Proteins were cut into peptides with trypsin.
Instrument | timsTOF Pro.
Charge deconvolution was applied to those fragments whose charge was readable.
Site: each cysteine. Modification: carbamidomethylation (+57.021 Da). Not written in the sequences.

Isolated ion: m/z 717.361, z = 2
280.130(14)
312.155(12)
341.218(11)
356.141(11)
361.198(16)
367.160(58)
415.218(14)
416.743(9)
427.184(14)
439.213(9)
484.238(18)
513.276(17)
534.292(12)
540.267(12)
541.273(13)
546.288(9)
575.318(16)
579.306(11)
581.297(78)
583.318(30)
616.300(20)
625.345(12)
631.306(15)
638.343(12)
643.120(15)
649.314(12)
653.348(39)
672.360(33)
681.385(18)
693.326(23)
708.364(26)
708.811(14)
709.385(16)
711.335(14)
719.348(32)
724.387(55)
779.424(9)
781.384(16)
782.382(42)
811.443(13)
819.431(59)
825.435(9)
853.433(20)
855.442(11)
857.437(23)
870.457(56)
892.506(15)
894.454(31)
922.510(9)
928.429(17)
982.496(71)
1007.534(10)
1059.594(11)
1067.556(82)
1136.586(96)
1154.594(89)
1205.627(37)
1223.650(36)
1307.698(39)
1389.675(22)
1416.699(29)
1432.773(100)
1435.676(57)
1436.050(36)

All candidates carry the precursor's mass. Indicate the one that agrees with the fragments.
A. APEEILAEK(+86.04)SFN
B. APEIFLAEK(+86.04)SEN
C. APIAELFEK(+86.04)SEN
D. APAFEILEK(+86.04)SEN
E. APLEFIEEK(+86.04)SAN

Candidate A. Matching b and y ions: 15 for A, 1 for B, 0 for C, 0 for D and 0 for E.

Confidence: 0.90
Peaks accounted for: {"y2+": 280.130, "y3+": 367.160, "AEK(+86.04) internal": 415.218, "b4+": 427.184, "y7-NH3++": 439.213, "b9++": 534.292, "b5+": 540.267, "y4+": 581.297, "b6+": 653.348, "parent-H2O++": 708.364, "b7+": 724.387, "y6+": 781.384, "a8+": 825.435, "b8+": 853.433, "y7+": 894.454, "y8+": 1007.534, "b9+": 1067.556, "y9+": 1136.586, "b10+": 1154.594}